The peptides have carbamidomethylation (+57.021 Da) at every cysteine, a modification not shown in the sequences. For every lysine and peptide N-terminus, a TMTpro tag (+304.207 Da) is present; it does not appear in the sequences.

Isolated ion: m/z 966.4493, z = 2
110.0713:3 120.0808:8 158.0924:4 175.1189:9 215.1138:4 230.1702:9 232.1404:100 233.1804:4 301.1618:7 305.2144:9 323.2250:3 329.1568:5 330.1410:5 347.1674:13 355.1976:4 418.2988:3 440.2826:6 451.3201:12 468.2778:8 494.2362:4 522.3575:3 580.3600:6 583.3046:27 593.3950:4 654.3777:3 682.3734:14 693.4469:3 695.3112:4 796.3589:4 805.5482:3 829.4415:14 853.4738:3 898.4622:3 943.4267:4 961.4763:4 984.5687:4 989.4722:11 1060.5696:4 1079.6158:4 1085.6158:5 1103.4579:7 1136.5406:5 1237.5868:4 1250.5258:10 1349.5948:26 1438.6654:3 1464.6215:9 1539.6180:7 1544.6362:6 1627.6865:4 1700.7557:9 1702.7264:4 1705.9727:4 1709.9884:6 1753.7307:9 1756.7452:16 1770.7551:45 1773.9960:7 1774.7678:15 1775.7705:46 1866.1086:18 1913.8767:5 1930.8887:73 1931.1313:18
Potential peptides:
* YDVFCFTSNFN(deam)GR (0.99)
Calculated monoisotopic mass: 1930.8844 Da | Matched intensity: 48% | Cleavages seen: 11 of 12 | Source protein: Hyaluronan and proteoglycan link protein 1 (Hapln1, P03994) | Residues: 248-260 | Organism: Rattus norvegicus | Precursor neutral mass: 1930.884 Da | Order taken from the database: S8-N9
What each peak is:
m/z 232.1404: y2
m/z 583.3046: b2
m/z 1349.5948: y11
m/z 682.3734: b3
m/z 829.4415: b4
m/z 347.1674: y3
m/z 989.4722: b5
m/z 1250.5258: y10
m/z 1464.6215: y12
m/z 305.2144: tag ion
m/z 175.1189: y1
m/z 1700.7557: b11
m/z 468.2778: b1
m/z 120.0808: Imm-F
m/z 1103.4579: y9
m/z 440.2826: a1
m/z 1136.5406: b6
m/z 329.1568: y3-H2O
m/z 330.1410: y3-NH3
m/z 943.4267: y8
m/z 961.4763: a5
m/z 158.0924: y1-NH3
m/z 1237.5868: b7
m/z 215.1138: y2-NH3
m/z 695.3112: y6
m/z 494.2362: y4
m/z 796.3589: y7
m/z 1438.6654: b9
m/z 654.3777: a3

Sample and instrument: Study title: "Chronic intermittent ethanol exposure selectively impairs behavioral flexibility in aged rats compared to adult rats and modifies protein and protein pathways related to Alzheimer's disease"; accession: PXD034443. Species sampled: Rattus norvegicus. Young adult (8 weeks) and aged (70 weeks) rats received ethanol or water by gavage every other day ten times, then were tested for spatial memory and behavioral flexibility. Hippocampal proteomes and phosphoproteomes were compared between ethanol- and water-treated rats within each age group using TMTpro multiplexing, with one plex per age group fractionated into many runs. The sample: material: hippocampus; time: young adult (8 weeks old at start); tmt mix: ethanol gavage and water gavage rats; fraction: 7. Digest: trypsin. Spectra were acquired on Q Exactive HF.